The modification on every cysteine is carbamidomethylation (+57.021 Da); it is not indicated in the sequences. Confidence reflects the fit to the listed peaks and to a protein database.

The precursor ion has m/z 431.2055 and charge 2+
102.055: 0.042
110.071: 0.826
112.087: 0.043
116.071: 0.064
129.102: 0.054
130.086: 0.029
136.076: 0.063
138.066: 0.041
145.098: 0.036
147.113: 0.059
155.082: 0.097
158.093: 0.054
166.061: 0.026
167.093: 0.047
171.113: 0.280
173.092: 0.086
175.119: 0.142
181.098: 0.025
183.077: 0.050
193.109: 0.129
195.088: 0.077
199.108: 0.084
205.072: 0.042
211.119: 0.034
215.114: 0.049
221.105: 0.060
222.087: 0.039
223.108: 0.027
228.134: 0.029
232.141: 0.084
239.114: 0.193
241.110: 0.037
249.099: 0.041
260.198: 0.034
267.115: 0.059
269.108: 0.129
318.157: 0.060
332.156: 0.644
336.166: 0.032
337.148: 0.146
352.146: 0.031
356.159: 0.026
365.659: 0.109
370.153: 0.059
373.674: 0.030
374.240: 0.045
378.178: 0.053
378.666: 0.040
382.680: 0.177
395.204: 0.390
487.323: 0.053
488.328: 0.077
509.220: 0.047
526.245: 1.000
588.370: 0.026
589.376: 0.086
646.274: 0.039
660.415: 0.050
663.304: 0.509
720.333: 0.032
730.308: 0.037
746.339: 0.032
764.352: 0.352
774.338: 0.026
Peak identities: 175.119: y1 +R, 232.141: y2 +G, 395.204: y3 +Y, 526.245: y4 +M, 663.304: y5 +H, 332.156: y5^2, 764.352: y6 +T, 382.680: y6^2, 199.108: b2 +PT, 336.166: b3 +H, 158.093: y1-NH3, 215.114: y2-NH3, 378.178: y3-NH3, 509.220: y4-NH3, 646.274: y5-NH3, 746.339: y6-H2O, 373.674: y6-H2O^2, 181.098: b2-H2O, 318.157: b3-H2O, 171.113: a2, 211.119: internal TH-CO, 221.105: internal TH-H2O, 239.114: internal TH, 241.110: internal HM-CO, 269.108: internal HM, 352.146: internal THM-H2O, 370.153: internal THM, 110.071: Imm-H, 112.087: Imm-R-NH3, 136.076: Imm-Y
Peptide call: PTHMYGR
Estimated confidence: 99%
PTMs: none; Calculated mass: 860.3963 Da; Intensity explained: 75%; Cleavages seen: 6 of 6; Termini: one end was not made by the enzyme; Residues whose order the peaks leave open: none

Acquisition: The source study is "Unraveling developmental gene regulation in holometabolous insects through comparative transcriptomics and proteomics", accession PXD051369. The biological source of the sample is Bombyx mori. Recorded for this sample: material: whole animal; time: egg, freshly laid (white); stage: egg. The peptides come from proteins digested with trypsin. The instrument in this experiment was Orbitrap Exploris 480; ions were fragmented by HCD.